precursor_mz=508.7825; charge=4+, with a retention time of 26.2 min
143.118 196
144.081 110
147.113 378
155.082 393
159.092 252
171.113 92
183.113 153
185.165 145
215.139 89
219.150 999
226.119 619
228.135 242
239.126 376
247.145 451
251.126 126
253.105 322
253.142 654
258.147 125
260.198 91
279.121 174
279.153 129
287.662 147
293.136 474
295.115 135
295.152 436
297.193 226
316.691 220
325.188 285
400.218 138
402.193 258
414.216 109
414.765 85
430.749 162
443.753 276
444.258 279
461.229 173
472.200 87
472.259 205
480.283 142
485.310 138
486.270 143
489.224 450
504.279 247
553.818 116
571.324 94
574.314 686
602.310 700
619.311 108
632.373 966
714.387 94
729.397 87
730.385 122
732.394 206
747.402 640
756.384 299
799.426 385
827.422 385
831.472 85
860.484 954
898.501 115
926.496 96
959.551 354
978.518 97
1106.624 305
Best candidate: NMRSLPGAVFVLDTRVEK - 99%
Mods: none
Molecular formula: C89H150N26O26S
Calculated mass: 2031.0935 Da
Precursor error: +3.6 ppm
Matched intensity: 69%
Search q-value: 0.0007
Protein: Small ribosomal subunit protein uS2 (rpsB, A0A0K2GB56)
Protein positions: 153-170
Protein's organism: Nitrospira moscoviensis
Order not fixed by the main ion series: N1-R3, P6-G7, T14-E17
Explained peaks:
143.12 → int(AV-CO)
147.11 → y1
155.08 → int(PG)
171.11 → int(AV)
219.15 → int(VF-CO)
226.12 → int(PGA)
228.14 → int(GAV)
247.15 → int(VF)
258.15 → y2-H2O
316.69 → y5++
325.19 → int(PGAV)
402.19 → b3
414.22 → b8++
430.75 → y7++
461.23 → a4
472.20 → b4-NH3
472.26 → int(PGAVF)
480.28 → y8++
486.27 → int(LDTR)
489.22 → b4
504.28 → parent-H2O++++
553.82 → y9++
571.32 → int(PGAVFV)
574.31 → a5
602.31 → b5
632.37 → y5
729.40 → y6-H2O
730.39 → y6-NH3
747.40 → y6
756.38 → b7
799.43 → a8
827.42 → b8
860.48 → y7
898.50 → a9
926.50 → b9
959.55 → y8
1106.62 → y9

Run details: The material is from Nitrospira moscoviensis. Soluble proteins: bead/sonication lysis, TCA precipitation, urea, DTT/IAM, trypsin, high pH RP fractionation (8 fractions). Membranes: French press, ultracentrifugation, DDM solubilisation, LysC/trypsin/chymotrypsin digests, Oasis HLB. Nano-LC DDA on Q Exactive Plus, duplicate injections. Sample conditions: strain: M-1; genome: NZ_CP011801.1; material: cells; medium: NOB mineral salts medium with nitrite; setting: membrane bioreactor, steady state; extract: membrane protein fraction (DDM solubilised). Protein digestion was performed with trypsin.